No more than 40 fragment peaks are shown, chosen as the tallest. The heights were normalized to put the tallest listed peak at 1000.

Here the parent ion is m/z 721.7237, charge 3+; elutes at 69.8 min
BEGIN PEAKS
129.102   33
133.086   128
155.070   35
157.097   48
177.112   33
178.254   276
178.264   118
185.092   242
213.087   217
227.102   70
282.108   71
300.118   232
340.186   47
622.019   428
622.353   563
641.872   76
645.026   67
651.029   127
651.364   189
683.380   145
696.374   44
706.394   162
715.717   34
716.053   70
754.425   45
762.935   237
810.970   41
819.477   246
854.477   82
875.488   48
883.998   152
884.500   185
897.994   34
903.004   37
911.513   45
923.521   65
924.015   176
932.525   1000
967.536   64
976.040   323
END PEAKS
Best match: DPSPELLEFTSARYIRLR (prob. 0.90)
Elemental formula: C97H155N27O29; Theoretical neutral mass: 2162.1484 Da; Mass error: +0.4 ppm; Share of listed intensity explained: 84%; Bond coverage: 8 of 17; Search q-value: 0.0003; Protein: Laminin subunit alpha-2 (LAMA2, P24043); Location: 227-244; Neutral mass: 2162.149 Da; Residues the ladder does not order: F9-R18
Annotated peaks: a2 = 185.092; b2 = 213.087; internal PE = 227.102; b3-H2O = 282.108; b3 = 300.118; internal PEL = 340.186; y15 3+ = 622.019; y15 3+ M+1 = 622.353; y10 2+ = 641.872; y16 3+ = 651.029; y16 3+ M+1 = 651.364; y17 3+ = 683.380; y11 2+ = 706.394; p-H2O 3+ = 715.717; p-NH3 3+ = 716.053; y12-NH3 2+ = 754.425; y12 2+ = 762.935; y13-NH3 2+ = 810.970; y13 2+ = 819.477; y14-NH3 2+ = 875.488; y14 2+ = 883.998; y14 2+ M+1 = 884.500; y15-H2O 2+ = 923.521; y15-NH3 2+ = 924.015; y15 2+ = 932.525; y16-NH3 2+ = 967.536; y16 2+ = 976.040

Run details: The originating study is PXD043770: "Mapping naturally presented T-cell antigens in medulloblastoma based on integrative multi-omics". Source organism: Homo sapiens. The sample: material: brain tumor tissue; clinical group: medulloblastoma; extract: HLA class II immunoprecipitation (Tü39 and L243). Peptides analyzed as is, no protease digest. Run on Orbitrap Fusion Lumos, fragmented with HCD.